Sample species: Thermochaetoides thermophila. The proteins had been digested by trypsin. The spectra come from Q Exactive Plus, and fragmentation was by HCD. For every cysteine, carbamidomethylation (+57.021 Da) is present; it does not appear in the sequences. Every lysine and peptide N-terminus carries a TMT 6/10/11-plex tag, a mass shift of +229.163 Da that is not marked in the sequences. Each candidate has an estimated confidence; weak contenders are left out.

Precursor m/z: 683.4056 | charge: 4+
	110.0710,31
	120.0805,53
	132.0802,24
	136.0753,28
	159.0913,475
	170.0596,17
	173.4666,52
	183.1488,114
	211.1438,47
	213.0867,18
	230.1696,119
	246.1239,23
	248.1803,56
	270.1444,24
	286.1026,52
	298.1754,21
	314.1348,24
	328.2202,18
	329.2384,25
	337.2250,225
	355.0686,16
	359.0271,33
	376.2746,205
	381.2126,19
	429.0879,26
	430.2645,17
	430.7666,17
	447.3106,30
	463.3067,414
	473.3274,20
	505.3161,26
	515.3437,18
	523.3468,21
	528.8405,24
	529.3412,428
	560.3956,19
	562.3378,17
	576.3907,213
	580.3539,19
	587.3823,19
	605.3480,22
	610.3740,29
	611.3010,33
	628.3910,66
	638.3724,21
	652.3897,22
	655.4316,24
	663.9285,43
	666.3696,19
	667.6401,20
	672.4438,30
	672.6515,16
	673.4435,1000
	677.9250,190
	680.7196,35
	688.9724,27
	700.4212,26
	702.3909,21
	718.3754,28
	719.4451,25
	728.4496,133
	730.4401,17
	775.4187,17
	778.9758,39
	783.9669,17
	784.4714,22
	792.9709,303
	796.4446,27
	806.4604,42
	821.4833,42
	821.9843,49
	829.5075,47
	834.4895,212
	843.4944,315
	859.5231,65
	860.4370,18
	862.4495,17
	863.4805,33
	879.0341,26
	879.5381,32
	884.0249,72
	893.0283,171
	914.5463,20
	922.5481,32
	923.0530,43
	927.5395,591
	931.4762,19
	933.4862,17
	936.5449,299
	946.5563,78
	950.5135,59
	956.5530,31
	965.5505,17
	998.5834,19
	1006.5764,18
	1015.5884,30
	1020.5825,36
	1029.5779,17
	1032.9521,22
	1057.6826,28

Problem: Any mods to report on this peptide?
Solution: None to report.

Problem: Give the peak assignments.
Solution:
y4 673.4435
b15-H2O 2+ 927.5395
W immonium 159.0913
b7 2+ 529.3412
y2 463.3067
b13 2+ 843.4944
b12 2+ 792.9709
b15 2+ 936.5449
y4 2+ 337.2250
y3 576.3907
b13-H2O 2+ 834.4895
y1 376.2746
b10 2+ 677.9250
b14 2+ 893.0283
b11 2+ 728.4496
cleaved tag 230.1696
internal PL-CO 183.1488
y6 946.5563
b14-H2O 2+ 884.0249
b9 2+ 628.3910
y5 859.5231
internal PL 211.1438
b16-H2O 2+ 1020.5825
b7 1057.6826
b6 700.4212
b11-H2O 2+ 719.4451
b1 329.2384
y4-H2O 655.4316
b12-H2O 2+ isotope 784.4714
internal PTV 298.1754
y4-H2O 2+ 328.2202
y5 2+ isotope 430.7666
y5 2+ 430.2645
b16 2+ 1029.5779
b12-H2O 2+ 783.9669

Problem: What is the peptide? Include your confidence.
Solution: VGTGGVKPTVTETVSWPLSK (very high)

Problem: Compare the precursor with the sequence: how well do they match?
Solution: The theoretical value, m/z 683.4057, yields a relative error of -0.1 ppm.

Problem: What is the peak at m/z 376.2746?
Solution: m/z 376.2746: y1, the last residue (K), charge 1+.

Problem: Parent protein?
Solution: Cytochrome oxidase c assembly-domain-containing protein (CTHT_0044980, G0S990, Chaetomium thermophilum), residues 230 to 249.